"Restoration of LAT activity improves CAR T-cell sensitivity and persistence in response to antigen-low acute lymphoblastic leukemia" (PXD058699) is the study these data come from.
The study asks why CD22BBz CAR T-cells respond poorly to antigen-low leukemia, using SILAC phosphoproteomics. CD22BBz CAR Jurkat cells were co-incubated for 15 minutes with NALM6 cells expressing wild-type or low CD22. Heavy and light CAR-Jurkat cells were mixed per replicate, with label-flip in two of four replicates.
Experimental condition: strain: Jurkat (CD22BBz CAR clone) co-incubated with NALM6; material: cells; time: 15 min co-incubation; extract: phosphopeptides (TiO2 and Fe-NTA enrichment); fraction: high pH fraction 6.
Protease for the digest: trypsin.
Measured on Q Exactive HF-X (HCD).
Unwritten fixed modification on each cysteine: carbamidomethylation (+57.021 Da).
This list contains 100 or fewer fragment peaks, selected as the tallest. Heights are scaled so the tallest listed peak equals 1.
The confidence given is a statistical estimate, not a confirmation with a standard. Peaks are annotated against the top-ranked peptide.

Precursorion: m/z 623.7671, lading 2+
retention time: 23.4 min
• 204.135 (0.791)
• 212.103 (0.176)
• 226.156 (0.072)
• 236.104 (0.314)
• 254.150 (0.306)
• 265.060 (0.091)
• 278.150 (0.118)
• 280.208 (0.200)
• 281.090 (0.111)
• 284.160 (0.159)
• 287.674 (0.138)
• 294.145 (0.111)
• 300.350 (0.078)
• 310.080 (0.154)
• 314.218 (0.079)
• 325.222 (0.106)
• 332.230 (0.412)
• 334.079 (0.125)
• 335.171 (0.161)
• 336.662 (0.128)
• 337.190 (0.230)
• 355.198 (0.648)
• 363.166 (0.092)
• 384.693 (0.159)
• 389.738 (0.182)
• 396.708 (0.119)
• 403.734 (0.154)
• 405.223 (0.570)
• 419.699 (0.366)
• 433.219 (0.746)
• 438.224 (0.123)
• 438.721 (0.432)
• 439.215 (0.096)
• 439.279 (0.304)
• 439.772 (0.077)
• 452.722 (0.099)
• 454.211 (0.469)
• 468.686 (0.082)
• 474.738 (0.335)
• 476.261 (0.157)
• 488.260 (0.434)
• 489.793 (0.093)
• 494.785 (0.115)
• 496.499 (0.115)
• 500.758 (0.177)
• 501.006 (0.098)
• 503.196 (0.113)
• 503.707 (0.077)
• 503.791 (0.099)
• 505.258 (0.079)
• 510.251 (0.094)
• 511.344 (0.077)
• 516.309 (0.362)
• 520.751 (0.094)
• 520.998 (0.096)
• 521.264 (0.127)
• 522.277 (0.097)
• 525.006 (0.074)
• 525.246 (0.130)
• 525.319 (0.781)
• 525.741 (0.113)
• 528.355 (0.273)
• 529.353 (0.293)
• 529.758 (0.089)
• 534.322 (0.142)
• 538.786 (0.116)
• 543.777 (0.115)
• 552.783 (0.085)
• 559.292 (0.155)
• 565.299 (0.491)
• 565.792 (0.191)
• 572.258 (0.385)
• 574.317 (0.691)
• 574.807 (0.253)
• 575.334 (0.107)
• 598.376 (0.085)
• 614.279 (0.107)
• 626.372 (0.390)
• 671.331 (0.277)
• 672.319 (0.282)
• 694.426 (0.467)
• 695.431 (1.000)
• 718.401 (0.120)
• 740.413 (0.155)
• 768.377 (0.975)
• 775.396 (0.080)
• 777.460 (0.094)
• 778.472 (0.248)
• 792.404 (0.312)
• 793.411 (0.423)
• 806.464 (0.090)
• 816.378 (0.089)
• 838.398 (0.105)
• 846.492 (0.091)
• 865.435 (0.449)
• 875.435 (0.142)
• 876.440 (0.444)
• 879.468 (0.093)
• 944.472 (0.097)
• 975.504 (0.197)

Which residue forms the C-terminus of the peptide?
Arginine (R)

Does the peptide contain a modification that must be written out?
Yes, namely phosphorylation on T3 and a heavy SILAC label on R11.

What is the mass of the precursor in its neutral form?
That works out to 1245.520 Da: (m/z − 1.00728) × 2.

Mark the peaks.
572.258 is y5+ | 671.331 is y6+ | 768.377 is y7+ | 384.693 is y7++ | 865.435 is y8+ | 433.219 is y8++ | 337.190 is y3-H2O+ | 474.738 is y9-H3PO4++ | 510.251 is y10-H3PO4++

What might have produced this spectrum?
1) EAT(ph)PPVGCSSR(+6) - 99%

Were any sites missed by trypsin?
Zero.